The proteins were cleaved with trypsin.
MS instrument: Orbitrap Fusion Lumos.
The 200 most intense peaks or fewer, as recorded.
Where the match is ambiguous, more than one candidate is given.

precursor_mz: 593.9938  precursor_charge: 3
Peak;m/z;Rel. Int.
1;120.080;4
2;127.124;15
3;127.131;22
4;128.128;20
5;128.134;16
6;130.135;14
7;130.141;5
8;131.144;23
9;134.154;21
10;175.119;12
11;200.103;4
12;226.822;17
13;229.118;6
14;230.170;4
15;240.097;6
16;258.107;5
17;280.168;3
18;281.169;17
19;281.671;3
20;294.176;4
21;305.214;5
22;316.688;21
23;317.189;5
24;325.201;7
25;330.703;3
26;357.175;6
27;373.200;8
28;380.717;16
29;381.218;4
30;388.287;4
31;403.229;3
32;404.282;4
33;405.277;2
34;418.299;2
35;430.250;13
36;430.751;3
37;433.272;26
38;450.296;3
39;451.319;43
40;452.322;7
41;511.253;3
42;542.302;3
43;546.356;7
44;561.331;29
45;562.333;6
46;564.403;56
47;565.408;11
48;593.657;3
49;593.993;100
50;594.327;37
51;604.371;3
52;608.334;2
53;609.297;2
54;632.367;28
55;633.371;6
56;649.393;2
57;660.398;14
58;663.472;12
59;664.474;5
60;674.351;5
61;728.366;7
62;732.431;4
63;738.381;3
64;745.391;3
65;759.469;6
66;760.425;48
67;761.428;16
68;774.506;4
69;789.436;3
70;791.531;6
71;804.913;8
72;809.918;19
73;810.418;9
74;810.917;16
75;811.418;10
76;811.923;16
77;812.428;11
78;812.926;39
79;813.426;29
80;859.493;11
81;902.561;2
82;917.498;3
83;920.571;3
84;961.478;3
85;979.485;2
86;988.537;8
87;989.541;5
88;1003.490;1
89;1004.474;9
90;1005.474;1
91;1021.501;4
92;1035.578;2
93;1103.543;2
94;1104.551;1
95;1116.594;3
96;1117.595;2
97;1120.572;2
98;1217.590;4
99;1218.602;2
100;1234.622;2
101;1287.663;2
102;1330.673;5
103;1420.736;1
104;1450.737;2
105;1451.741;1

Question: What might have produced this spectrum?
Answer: [TMTpro]-QLNVFEGERVER [99%]

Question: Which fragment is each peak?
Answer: 593.99 [precursor+++], 594.33 [precursor+++ isotope], 433.27 [b1], 131.14 [reporter ion], 127.13 [reporter ion], 134.15 [reporter ion], 128.13 [reporter ion], 128.13 [reporter ion], 127.12 [reporter ion], 660.40 [b3], 130.14 [reporter ion], 175.12 [y1], 1004.47 [y8-NH3], 373.20 [y6++], 728.37 [y6-NH3], 546.36 [b2], 759.47 [b4], 674.35 [y11++], 305.21 [intact tag], 1330.67 [y11-NH3], 130.14 [reporter ion], 120.08 [imm F], 1217.59 [y10-NH3], 1021.50 [y8], 280.17 [y4++], 745.39 [y6], 511.25 [y8++], 542.30 [y4-NH3], 403.23 [y3], 405.28 [a1], 1103.54 [y9-NH3], 1035.58 [b6], 609.30 [y10-NH3++], 1120.57 [y9], 1234.62 [y10], 1218.60 [y10-NH3 isotope], 1005.47 [y8-NH3 isotope], 1003.49 [y8-H2O], 1104.55 [y9-NH3 isotope]
Likely co-fragmented peptide: [TMTpro]-QQAQVEQVLK[TMTpro]/3 at m/z 593.69, with 451.32 [y1], 561.33 [b2], 564.40 [y2], 632.37 [b3], 663.47 [y3], 760.43 [b4], 791.53 [y4], 859.49 [b5], 920.57 [y5], 988.54 [b6], 1116.59 [b7]